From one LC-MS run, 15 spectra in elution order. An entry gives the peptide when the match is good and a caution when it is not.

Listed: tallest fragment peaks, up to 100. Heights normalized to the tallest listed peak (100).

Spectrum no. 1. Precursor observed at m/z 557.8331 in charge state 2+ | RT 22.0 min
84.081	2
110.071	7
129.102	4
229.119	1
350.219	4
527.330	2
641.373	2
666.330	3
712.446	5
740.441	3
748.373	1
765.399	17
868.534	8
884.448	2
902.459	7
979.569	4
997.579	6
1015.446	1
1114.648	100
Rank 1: RLEKNVKEV
Probability: 90%
Lower-ranked matches: nothing close
Ion assignments: imm K-NH3 at 84.081, y(2)-H2O at 229.119, b(4) at 527.330, b(5) at 641.373, a(6) at 712.446, b(6) at 740.441, b(7) at 868.534, b(8)-H2O at 979.569, b(8) at 997.579

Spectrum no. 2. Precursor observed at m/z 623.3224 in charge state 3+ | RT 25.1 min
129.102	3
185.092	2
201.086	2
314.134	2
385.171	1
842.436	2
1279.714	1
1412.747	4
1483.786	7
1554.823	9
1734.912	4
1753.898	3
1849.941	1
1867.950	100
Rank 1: (ac)-AAEAAGGKYRSTVSKSKD
Probability: 90%
Lower-ranked matches: nothing close
Ion assignments: b(2) at 185.092, b(3) at 314.134, b(4) at 385.171, y(16)²⁺ at 842.436, y(13) at 1412.747, y(14) at 1483.786, y(15) at 1554.823, b(17) at 1734.912, p at 1867.950

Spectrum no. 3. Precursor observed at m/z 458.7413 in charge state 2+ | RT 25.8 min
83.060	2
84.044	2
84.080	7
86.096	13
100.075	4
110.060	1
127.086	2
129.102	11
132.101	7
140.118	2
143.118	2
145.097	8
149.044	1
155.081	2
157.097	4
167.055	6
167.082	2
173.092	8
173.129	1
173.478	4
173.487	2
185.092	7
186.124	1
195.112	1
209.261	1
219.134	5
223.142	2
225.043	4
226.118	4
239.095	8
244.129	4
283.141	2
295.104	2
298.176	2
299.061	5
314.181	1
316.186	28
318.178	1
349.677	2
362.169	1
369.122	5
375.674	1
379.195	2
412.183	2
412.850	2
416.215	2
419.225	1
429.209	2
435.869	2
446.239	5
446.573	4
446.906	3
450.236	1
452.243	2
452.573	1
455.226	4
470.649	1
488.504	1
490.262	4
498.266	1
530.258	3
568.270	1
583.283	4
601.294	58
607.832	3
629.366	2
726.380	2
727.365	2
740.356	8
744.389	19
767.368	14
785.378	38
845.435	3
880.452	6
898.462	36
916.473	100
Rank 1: ATDKGQPSL
Probability: 99%
Lower-ranked matches: nothing close
Ion assignments: imm Q-NH3 at 84.044, imm K-NH3 at 84.080, imm L/I at 86.096, y(1) at 132.101, a(2) at 145.097, b(2)-H2O at 155.081, PS-CO internal at 157.097, PS-H2O internal at 167.082, b(2) at 173.092, PS internal at 185.092, KG internal at 186.124, y(2) at 219.134, QP internal at 226.118, DK internal at 244.129, GQP internal at 283.141, y(3)-H2O at 298.176, KGQ internal at 314.181, y(3) at 316.186, b(7)²⁺ at 349.677, b(4) at 416.215, DKGQ internal at 429.209, b(5)-H2O at 455.226, b(6)-H2O at 583.283, b(6) at 601.294, y(6) at 629.366, y(7)-H2O at 726.380, y(7)-NH3 at 727.365, y(7) at 744.389, b(8)-H2O at 767.368, b(8) at 785.378, y(8) at 845.435, p at 916.473

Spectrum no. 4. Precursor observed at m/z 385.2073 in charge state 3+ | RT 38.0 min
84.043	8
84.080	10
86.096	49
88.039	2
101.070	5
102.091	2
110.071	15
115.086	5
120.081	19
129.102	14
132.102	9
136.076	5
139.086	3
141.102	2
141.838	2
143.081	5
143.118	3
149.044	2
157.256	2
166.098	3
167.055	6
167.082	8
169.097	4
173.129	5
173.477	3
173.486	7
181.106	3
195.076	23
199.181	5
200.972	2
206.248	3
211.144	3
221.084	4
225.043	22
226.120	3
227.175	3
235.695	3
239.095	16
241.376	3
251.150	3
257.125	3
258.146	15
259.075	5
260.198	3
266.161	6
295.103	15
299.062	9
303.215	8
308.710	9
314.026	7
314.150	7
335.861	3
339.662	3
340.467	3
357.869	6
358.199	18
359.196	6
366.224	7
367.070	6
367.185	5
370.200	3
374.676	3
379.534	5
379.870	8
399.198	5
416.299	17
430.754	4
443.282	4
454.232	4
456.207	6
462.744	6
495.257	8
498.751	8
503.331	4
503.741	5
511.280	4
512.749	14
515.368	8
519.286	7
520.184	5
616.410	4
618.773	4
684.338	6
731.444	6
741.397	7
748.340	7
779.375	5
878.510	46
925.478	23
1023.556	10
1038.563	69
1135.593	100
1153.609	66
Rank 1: QM(ox)FDTVKRL
Probability: 98%
Lower-ranked matches: nothing close
Ion assignments: imm Q-NH3 at 84.043, imm K-NH3 at 84.080, imm L/I at 86.096, imm D at 88.039, a(1) at 101.070, imm F at 120.081, y(1) at 132.102, b(2)-NH3 at 259.075, y(5)²⁺ at 308.710, y(6)²⁺ at 366.224, p-NH3³⁺ at 379.534, y(3) at 416.299, y(7)-H2O²⁺ at 430.754, y(4) at 515.368, b(4)-H2O at 520.184, y(5) at 616.410, y(6) at 731.444, y(7) at 878.510, p at 1153.609

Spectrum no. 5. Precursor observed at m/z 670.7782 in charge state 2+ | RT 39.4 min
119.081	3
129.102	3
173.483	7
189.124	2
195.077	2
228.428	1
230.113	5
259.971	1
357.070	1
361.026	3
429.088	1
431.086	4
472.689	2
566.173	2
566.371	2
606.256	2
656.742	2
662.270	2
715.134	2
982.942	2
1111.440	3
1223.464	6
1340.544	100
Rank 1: TQM(ox)VSDGMTGSNP
Probability: 65%
Lower-ranked matches: TQMVSDGM(ox)TGSNP, probability 25%
Too few site-determining ions to place the modification firmly.
Ion assignments (first sequence): b(2) at 230.113, y(6) at 606.256, p-NH3²⁺ at 662.270, b(11) at 1111.440, p at 1340.544

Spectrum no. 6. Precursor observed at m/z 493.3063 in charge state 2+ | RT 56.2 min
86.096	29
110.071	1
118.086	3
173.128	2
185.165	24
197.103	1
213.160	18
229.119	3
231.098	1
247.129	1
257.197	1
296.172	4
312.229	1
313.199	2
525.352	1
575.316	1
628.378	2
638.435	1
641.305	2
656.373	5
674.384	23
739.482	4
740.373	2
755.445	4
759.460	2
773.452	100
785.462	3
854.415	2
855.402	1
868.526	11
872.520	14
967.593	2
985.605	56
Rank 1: IVVGRITEV
Probability: 99%
Lower-ranked matches: nothing close
Ion assignments: imm L/I at 86.096, y(1) at 118.086, a(2) at 185.165, b(2) at 213.160, y(2)-H2O at 229.119, TE internal at 231.098, y(2) at 247.129, b(3) at 312.229, VGR internal at 313.199, b(5) at 525.352, b(6) at 638.435, y(6)-H2O at 656.373, y(6) at 674.384, b(7) at 739.482, y(7)-H2O at 755.445, y(7) at 773.452, b(8) at 868.526, y(8) at 872.520, p at 985.605

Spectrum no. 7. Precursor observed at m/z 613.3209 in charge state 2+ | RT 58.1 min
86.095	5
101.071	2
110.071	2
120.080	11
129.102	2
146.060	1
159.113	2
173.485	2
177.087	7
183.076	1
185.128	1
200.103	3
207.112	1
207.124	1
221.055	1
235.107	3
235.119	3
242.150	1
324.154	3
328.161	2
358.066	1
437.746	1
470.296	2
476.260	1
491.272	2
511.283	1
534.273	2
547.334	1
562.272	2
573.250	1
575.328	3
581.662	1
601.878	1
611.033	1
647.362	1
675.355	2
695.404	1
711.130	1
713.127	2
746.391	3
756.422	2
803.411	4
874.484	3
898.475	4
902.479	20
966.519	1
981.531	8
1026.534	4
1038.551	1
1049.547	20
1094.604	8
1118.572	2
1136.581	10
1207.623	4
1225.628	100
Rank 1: AQQPHIAGVFSA
Probability: 99%
Lower-ranked matches: nothing close
Ion assignments: imm L/I at 86.095, imm Q at 101.071, imm H at 110.071, imm F at 120.080, y(2) at 177.087, b(2)-NH3 at 183.076, b(2) at 200.103, IAG internal at 242.150, y(3) at 324.154, b(3) at 328.161, QPHI internal at 476.260, a(5) at 534.273, b(5) at 562.272, PHIAGV internal at 575.328, a(6) at 647.362, b(6) at 675.355, b(7) at 746.391, b(8) at 803.411, a(9) at 874.484, y(9) at 898.475, b(9) at 902.479, y(10) at 1026.534, b(10) at 1049.547, b(11)-H2O at 1118.572, b(11) at 1136.581, p at 1225.628
Probable co-eluting peptide: KLVEPQSQALL (2+), giving b(4) at 470.296, b(6) at 695.404, y(7) at 756.422, b(9) at 981.531

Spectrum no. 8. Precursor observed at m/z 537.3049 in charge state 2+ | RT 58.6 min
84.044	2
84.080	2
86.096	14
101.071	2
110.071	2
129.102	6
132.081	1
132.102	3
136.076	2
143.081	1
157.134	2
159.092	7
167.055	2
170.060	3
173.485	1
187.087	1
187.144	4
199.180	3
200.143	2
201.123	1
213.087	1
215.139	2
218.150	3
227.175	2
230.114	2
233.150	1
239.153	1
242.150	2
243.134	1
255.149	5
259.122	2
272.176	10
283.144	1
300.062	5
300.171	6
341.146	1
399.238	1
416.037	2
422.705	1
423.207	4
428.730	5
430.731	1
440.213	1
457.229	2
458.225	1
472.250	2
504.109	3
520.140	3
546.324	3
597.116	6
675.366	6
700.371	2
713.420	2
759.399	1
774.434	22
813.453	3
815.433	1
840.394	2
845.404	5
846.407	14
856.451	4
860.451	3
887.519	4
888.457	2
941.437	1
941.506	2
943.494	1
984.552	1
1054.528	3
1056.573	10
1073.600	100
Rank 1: WLVETQVKA
Probability: 99%
Lower-ranked matches: nothing close
Ion assignments: imm E-H2O at 84.044, imm K-NH3 at 84.080, imm L/I at 86.096, imm Q at 101.071, imm W at 159.092, y(2)-NH3 at 201.123, y(2) at 218.150, a(2) at 272.176, b(2) at 300.171, b(3) at 399.238, VETQ internal at 458.225, y(5) at 546.324, y(6) at 675.366, y(7) at 774.434, b(7) at 856.451, y(8) at 887.519, b(8) at 984.552, p at 1073.600

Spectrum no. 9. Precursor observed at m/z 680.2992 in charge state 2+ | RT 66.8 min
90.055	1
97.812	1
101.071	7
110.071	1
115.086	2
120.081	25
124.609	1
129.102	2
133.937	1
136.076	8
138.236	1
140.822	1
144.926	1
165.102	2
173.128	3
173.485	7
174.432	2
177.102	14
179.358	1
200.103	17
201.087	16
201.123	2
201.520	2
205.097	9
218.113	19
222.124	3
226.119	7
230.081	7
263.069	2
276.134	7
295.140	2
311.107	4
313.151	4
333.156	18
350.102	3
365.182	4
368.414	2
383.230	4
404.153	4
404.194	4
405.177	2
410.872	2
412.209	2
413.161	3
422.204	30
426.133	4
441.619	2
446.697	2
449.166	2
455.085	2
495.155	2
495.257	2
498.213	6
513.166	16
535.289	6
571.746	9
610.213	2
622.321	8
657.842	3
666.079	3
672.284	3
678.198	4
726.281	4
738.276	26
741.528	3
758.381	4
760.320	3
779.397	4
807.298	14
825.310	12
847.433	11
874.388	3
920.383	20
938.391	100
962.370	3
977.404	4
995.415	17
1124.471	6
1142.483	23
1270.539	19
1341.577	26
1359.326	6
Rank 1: YM(ox)DSPQSIGFQA
Probability: 99%
Lower-ranked matches: nothing close
Ion assignments: y(1) at 90.055, imm Q at 101.071, imm F at 120.081, imm Y at 136.076, SI-CO internal at 173.128, GF-CO internal at 177.102, y(2)-H2O at 200.103, y(2)-NH3 at 201.087, SI internal at 201.123, GF internal at 205.097, y(2) at 218.113, PQ internal at 226.119, M(ox)D internal at 263.069, FQ internal at 276.134, SPQ-H2O internal at 295.140, b(2) at 311.107, SPQ internal at 313.151, GFQ internal at 333.156, M(ox)DS internal at 350.102, y(3) at 365.182, y(4)-H2O at 404.194, y(4)-NH3 at 405.177, y(4) at 422.204, b(3) at 426.133, b(4)-CH4SO at 449.166, b(4)-H2O at 495.155, b(4) at 513.166, y(5) at 535.289, b(5) at 610.213, y(6) at 622.321, b(6) at 738.276, b(7)-H2O at 807.298, b(7) at 825.310, y(8) at 847.433, b(8)-H2O at 920.383, b(8) at 938.391, b(9)-H2O at 977.404, b(9) at 995.415, b(10)-H2O at 1124.471, b(10) at 1142.483, b(11) at 1270.539

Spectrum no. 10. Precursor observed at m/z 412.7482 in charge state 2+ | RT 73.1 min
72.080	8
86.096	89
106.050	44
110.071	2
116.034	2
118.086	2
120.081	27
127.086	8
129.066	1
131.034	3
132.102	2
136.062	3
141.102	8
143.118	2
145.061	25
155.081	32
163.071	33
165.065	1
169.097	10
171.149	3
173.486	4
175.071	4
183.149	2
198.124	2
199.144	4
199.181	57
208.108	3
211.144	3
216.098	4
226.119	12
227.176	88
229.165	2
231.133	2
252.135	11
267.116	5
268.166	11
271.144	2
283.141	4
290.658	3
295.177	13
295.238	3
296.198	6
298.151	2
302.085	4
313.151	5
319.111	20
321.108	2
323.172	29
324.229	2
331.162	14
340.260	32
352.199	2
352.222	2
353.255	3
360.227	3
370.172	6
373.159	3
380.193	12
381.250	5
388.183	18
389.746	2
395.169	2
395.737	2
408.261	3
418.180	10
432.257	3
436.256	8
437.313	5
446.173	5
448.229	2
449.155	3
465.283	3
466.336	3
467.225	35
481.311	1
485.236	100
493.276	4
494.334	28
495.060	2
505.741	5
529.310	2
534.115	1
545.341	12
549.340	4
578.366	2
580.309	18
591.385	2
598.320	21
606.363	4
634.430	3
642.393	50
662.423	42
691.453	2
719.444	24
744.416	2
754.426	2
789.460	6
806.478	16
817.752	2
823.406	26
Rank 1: LLLPGPAGS
Probability: 99%
Lower-ranked matches: nothing close
Ion assignments: imm L/I at 86.096, y(1) at 106.050, PG-CO internal at 127.086, AG internal at 129.066, PA-CO internal at 141.102, y(2)-H2O at 145.061, PG internal at 155.081, y(2) at 163.071, PA internal at 169.097, LP-CO internal at 183.149, a(2) at 199.181, LP internal at 211.144, y(3)-H2O at 216.098, GPA internal at 226.119, b(2) at 227.176, PGP internal at 252.135, LPG internal at 268.166, GPAG internal at 283.141, y(4)-H2O at 313.151, PGPA internal at 323.172, LLP internal at 324.229, y(4) at 331.162, b(3) at 340.260, y(5)-H2O at 370.172, PGPAG internal at 380.193, LLPG internal at 381.250, y(5) at 388.183, b(4) at 437.313, a(5) at 466.336, y(6)-H2O at 467.225, y(6) at 485.236, b(5) at 494.334, y(7)-H2O at 580.309, b(6) at 591.385, y(7) at 598.320, a(7) at 634.430, b(7) at 662.423, a(8) at 691.453, b(8) at 719.444

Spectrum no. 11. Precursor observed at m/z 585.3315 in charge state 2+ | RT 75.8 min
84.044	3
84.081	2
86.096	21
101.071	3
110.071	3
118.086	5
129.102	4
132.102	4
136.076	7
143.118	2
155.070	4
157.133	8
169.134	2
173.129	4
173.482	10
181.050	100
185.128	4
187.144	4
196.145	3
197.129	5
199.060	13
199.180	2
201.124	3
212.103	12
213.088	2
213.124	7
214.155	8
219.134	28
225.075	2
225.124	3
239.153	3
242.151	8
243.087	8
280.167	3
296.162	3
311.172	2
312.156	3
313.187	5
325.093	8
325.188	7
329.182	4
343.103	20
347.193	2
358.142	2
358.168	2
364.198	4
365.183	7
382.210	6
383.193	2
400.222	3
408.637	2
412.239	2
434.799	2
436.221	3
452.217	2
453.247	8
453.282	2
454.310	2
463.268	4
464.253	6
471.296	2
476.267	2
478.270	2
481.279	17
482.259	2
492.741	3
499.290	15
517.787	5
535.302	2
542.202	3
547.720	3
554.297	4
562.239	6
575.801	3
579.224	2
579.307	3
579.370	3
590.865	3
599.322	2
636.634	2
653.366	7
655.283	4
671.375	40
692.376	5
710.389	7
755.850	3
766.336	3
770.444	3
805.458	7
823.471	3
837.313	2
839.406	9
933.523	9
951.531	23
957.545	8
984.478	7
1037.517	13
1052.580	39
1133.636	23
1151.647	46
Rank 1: QLASVPNLQTV
Probability: 99%
Lower-ranked matches: nothing close
Ion assignments: imm Q-NH3 at 84.044, imm L/I at 86.096, a(1) at 101.071, y(1) at 118.086, y(2)-H2O at 201.124, a(2) at 214.155, y(2) at 219.134, b(2)-NH3 at 225.124, b(2) at 242.151, b(3)-NH3 at 296.162, VPN internal at 311.172, b(3) at 313.187, PNL internal at 325.188, y(3)-H2O at 329.182, y(3) at 347.193, b(4)-H2O at 382.210, b(4)-NH3 at 383.193, b(4) at 400.222, PNLQ internal at 453.247, a(5) at 471.296, b(5)-H2O at 481.279, b(5)-NH3 at 482.259, b(5) at 499.290, PNLQT internal at 554.297, y(6)-H2O at 653.366, y(6) at 671.375, b(7)-H2O at 692.376, b(7) at 710.389, y(7) at 770.444, b(8)-H2O at 805.458, b(8) at 823.471, b(9)-H2O at 933.523, b(9) at 951.531, b(10) at 1052.580

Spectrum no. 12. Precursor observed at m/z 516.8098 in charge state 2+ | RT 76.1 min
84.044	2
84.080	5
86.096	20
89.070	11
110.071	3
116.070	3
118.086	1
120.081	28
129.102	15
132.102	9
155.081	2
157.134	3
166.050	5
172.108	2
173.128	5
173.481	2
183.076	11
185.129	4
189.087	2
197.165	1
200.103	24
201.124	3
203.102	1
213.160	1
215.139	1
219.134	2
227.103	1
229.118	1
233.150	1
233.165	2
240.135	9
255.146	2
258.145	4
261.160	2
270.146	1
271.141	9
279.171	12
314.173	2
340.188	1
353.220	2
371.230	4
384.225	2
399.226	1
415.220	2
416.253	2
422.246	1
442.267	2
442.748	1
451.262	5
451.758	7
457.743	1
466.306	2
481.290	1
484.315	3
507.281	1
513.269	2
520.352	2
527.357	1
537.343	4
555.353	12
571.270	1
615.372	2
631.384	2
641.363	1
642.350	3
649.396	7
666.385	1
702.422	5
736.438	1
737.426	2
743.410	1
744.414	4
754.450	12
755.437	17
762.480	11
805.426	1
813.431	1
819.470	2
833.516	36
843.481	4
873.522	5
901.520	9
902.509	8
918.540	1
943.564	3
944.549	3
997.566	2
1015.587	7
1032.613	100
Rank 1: AQALEKIFL
Probability: 99%
Lower-ranked matches: nothing close
Ion assignments: imm E-H2O at 84.044, imm K-NH3 at 84.080, imm L/I at 86.096, imm F at 120.081, y(1) at 132.102, AL-CO internal at 157.134, a(2) at 172.108, b(2)-NH3 at 183.076, AL internal at 185.129, b(2) at 200.103, EK-H2O internal at 240.135, EK internal at 258.145, y(2)-H2O at 261.160, b(3) at 271.141, y(2) at 279.171, ALE internal at 314.173, LEK-H2O internal at 353.220, LEK internal at 371.230, b(4) at 384.225, ALEK internal at 442.267, b(8)-NH3²⁺ at 442.748, b(8)²⁺ at 451.262, y(8)²⁺ at 481.290, LEKI internal at 484.315, b(5) at 513.269, y(4) at 520.352, y(5)-H2O at 631.384, b(6) at 641.363, y(5) at 649.396, b(7)-H2O at 736.438, b(7)-NH3 at 737.426, b(7) at 754.450, y(6) at 762.480, y(7) at 833.516, a(8) at 873.522, b(8) at 901.520, y(8)-H2O at 943.564, y(8)-NH3 at 944.549, p at 1032.613

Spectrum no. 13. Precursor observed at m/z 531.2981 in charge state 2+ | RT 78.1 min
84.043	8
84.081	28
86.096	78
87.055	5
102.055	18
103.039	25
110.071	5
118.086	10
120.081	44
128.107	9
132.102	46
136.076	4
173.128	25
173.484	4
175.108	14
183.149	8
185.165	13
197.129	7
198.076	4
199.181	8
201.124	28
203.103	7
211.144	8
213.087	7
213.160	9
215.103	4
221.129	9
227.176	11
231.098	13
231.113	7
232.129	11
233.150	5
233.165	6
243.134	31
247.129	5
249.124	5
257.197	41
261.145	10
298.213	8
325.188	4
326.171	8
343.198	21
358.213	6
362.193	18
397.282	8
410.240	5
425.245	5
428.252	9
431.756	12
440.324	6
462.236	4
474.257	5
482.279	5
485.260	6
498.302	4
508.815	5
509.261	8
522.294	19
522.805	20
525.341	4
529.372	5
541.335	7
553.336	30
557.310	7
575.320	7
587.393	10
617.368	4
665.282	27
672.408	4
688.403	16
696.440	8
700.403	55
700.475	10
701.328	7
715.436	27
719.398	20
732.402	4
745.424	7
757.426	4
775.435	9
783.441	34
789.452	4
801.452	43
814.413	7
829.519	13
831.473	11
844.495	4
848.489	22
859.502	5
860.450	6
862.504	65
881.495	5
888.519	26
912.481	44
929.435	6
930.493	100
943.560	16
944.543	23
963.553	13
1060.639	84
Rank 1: KVDPLFTEL
Probability: 99%
Lower-ranked matches: nothing close
Ion assignments: imm K-NH3 at 84.081, imm L/I at 86.096, imm E at 102.055, imm F at 120.081, y(1) at 132.102, b(2)-NH3 at 211.144, y(2)-H2O at 243.134, y(2) at 261.145, b(3)-H2O at 325.188, b(3)-NH3 at 326.171, b(3) at 343.198, PLF internal at 358.213, y(3) at 362.193, y(4) at 509.261, p-H2O²⁺ at 522.294, a(5) at 525.341, b(5) at 553.336, a(6) at 672.408, b(6) at 700.403, y(6) at 719.398, b(7)-H2O at 783.441, b(7) at 801.452, b(8)-H2O at 912.481, b(8) at 930.493
Probable co-eluting peptide: VLKVFLENV (2+), giving y(1) at 118.086, b(2) at 213.160, y(2) at 232.129, b(4) at 440.324, y(4) at 474.257, b(5) at 587.393, b(6) at 700.475, b(7) at 829.519, y(7) at 848.489, b(8) at 943.560

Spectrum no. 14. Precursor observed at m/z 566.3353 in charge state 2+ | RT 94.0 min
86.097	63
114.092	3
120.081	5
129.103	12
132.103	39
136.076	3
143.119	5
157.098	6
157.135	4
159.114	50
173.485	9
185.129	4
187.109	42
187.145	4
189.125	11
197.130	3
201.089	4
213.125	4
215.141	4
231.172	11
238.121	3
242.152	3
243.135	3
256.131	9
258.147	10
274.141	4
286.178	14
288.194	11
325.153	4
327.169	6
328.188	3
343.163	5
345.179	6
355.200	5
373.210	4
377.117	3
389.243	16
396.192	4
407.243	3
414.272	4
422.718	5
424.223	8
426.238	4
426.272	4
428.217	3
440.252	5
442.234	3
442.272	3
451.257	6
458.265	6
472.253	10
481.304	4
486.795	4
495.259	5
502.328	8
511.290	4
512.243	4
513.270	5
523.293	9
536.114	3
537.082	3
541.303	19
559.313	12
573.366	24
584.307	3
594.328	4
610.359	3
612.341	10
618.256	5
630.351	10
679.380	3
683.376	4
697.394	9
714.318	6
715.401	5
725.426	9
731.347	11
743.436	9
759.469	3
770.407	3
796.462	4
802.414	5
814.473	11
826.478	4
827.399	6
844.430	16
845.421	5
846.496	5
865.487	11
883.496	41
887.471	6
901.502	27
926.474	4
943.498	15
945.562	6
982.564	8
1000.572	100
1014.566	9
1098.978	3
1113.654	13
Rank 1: SVVSSVALTGVL
Probability: 99%
Lower-ranked matches: nothing close
Ion assignments: imm L/I at 86.097, y(1)-H2O at 114.092, GV-CO internal at 129.103, y(1) at 132.103, GV internal at 157.098, AL-CO internal at 157.135, a(2) at 159.114, AL internal at 185.129, b(2) at 187.109, LT-CO internal at 187.145, LT-H2O internal at 197.130, LT internal at 215.141, y(2) at 231.172, VSS-H2O internal at 256.131, SVA internal at 258.147, VSS internal at 274.141, b(3) at 286.178, y(3) at 288.194, SSVA internal at 345.179, b(4)-H2O at 355.200, b(4) at 373.210, y(4) at 389.243, b(5)-H2O at 442.234, y(5) at 502.328, b(6)-H2O at 541.303, b(6) at 559.313, y(6) at 573.366, b(7)-H2O at 612.341, b(7) at 630.351, b(8)-H2O at 725.426, b(8) at 743.436, y(8) at 759.469, b(9)-H2O at 826.478, y(9) at 846.496, b(10)-H2O at 883.496, b(10) at 901.502, y(10) at 945.562, b(11)-H2O at 982.564, b(11) at 1000.572

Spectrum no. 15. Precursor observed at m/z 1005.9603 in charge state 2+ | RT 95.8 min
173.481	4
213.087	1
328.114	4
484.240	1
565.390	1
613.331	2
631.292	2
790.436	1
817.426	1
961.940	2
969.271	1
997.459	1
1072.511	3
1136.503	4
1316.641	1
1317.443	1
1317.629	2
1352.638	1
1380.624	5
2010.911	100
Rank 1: RLLDDGFGM(ox)DPFPDDLTA
Probability: 60%
Lower-ranked matches: nothing close
Ion assignments: b(5) at 613.331, y(6) at 631.292, b(7) at 817.426, b(10)-CH4SO at 1072.511, b(10) at 1136.503, a(12) at 1352.638, b(12) at 1380.624, p at 2010.911

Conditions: Sample organism: Homo sapiens. The sample: run type: fraction series; strain: SK-N-MC expressing HLA-A*02:01; material: cells; health: Ewing sarcoma; treatment: untreated; extract: HLA class I peptides (bb7.2 immunoprecipitation); fraction: 10. Sample preparation did not include digestion with a protease. For these measurements the instrument was Orbitrap Fusion.